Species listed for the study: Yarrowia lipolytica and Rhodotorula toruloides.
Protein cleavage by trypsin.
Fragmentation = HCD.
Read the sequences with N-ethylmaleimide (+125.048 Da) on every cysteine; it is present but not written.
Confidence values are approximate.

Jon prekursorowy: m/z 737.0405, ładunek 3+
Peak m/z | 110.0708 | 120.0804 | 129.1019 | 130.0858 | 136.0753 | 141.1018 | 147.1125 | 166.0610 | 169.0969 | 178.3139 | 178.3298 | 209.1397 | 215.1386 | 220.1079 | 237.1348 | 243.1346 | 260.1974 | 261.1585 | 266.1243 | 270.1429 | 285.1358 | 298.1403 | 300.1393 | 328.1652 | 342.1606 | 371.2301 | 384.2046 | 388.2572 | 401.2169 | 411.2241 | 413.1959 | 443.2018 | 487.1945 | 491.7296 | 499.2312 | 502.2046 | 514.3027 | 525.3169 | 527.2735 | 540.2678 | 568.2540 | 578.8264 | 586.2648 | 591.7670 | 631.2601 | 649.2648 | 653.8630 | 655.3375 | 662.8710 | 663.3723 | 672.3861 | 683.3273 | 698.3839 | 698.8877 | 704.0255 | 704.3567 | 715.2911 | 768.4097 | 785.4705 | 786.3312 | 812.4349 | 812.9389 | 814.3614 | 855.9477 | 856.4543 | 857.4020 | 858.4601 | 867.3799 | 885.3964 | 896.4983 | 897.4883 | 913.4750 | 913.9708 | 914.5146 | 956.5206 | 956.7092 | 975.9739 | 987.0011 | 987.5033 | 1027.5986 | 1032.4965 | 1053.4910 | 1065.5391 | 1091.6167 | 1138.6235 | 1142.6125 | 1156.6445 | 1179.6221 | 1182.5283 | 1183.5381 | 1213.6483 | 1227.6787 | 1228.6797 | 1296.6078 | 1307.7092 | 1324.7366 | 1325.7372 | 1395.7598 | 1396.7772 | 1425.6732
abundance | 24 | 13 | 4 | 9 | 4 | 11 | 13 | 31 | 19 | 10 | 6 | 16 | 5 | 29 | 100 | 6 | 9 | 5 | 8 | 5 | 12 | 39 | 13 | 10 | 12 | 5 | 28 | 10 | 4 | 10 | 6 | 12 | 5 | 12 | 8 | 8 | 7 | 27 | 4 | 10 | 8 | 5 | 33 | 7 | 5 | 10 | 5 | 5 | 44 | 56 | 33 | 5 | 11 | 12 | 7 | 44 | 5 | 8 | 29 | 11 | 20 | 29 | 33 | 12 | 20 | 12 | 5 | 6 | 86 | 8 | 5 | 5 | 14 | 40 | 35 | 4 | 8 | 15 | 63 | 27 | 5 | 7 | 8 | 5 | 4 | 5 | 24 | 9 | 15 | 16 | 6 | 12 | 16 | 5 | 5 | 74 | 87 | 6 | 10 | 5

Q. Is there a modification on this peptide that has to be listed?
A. No.

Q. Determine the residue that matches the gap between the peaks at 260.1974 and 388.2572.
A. Difference 128.0598, in line with glutamine (Q) (residue mass 128.0586).

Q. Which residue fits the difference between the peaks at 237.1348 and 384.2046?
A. A gap of 147.0698 fits phenylalanine (F), residue mass 147.0684.

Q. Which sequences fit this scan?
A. VHFDSPMAPAELEIFHQIK 0.99

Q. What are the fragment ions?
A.
110.0708	imm. H
120.0804	imm. F
129.1019	y1-H2O
130.0858	y1-NH3
141.1018	int AP-CO
147.1125	y1
169.0969	int AP
209.1397	a2
215.1386	int EL-CO
237.1348	b2
243.1346	int EL
260.1974	y2
261.1585	int IF
266.1243	int HQ
285.1358	int HF
298.1403	int PAE
300.1393	int PMA
342.1606	b6²⁺
371.2301	y3-NH3
384.2046	b3
388.2572	y3
411.2241	int PAEL
413.1959	int FHQ
443.2018	b8²⁺
487.1945	int HFDS
491.7296	b9²⁺
499.2312	b4
514.3027	y8²⁺
525.3169	y4
540.2678	int PAELE
568.2540	b5-H2O
578.8264	y9²⁺
586.2648	b5
591.7670	b11²⁺
653.8630	y11-H2O²⁺
662.8710	y11²⁺
663.3723	y11²⁺ 13C
672.3861	y5
683.3273	b6
698.3839	y12²⁺
698.8877	y12²⁺ 13C
704.0255	y18³⁺
785.4705	y6
812.4349	y14²⁺
812.9389	y14²⁺ 13C
814.3614	b7
855.9477	y15²⁺
856.4543	y15²⁺ 13C
857.4020	a8
867.3799	b8-H2O
885.3964	b8
896.4983	y7-H2O
897.4883	y7-NH3
913.4750	y16²⁺
914.5146	y7
987.0011	y17²⁺
1027.5986	y8
1053.4910	b10
1138.6235	y9-H2O
1156.6445	y9
1182.5283	b11
1183.5381	b11 13C
1227.6787	y10
1228.6797	y10 13C
1307.7092	y11-NH3
1324.7366	y11
1325.7372	y11 13C
1395.7598	y12